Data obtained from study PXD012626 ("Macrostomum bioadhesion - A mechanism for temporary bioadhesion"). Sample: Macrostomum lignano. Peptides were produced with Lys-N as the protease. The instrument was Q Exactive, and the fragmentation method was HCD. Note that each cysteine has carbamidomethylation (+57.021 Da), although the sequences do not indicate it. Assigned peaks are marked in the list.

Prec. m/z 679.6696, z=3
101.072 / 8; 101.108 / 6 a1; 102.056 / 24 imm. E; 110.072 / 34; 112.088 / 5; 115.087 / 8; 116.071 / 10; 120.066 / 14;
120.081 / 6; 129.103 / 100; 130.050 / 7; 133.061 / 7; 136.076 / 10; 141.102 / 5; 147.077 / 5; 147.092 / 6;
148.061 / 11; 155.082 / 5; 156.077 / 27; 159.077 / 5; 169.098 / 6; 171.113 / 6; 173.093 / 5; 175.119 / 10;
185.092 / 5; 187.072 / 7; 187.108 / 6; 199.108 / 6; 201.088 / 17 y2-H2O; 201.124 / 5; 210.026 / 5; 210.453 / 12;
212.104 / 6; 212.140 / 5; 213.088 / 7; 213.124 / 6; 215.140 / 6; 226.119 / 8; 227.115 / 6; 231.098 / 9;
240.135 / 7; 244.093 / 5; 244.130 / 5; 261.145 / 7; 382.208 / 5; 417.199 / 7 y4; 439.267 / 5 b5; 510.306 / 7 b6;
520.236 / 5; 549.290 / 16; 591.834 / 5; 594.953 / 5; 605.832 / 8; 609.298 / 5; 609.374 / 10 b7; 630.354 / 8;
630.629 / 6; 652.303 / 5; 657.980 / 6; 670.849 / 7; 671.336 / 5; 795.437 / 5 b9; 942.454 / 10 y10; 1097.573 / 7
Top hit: KPAAAAVADNGEGGDKPAPTEA, probable
Modifications: none; Chemical formula: C85H137N25O33; Error: +2.9 ppm; Explained intensity: 15%; Bond coverage: 6 of 21; Observed mass: 2035.987 Da